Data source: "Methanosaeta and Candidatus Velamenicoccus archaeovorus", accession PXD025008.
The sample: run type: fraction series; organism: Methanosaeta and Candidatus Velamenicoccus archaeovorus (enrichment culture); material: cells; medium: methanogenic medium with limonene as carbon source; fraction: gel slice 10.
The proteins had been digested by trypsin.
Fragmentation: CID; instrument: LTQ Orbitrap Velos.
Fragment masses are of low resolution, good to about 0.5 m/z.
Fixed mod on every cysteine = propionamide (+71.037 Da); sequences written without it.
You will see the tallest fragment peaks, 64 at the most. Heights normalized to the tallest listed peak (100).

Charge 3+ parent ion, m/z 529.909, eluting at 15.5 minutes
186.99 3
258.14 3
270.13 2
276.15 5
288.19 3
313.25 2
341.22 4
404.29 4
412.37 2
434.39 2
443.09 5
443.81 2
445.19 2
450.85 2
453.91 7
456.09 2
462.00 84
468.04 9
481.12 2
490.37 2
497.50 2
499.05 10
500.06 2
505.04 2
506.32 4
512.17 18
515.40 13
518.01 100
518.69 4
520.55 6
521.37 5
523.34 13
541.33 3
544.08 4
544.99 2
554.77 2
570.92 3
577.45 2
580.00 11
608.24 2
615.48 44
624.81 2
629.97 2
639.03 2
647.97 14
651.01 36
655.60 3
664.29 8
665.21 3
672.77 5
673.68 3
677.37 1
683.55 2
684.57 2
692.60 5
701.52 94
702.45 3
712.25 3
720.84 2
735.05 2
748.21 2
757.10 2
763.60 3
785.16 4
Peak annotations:
- 276.15: y2
- 664.29: y6
- 515.40: y9^2
- 580.00: y10^2
- 615.48: y11^2
- 651.01: y12^2
- 701.52: y13^2
- 468.04: y13^3
- 186.99: b2
- 288.19: b3
- 258.14: y2-H2O
- 647.97: b13-H2O^2
- 665.21: y6 isotope
Matches:
1. GETAAEEHVSTAEEK: 0.99
Mods: none; Matched intensity: 41%; Bond coverage: 7 of 14; Observed mass: 1586.705 Da; Stretches of unproven order: G1-E2, E7-V9, S10-E13, E14-K15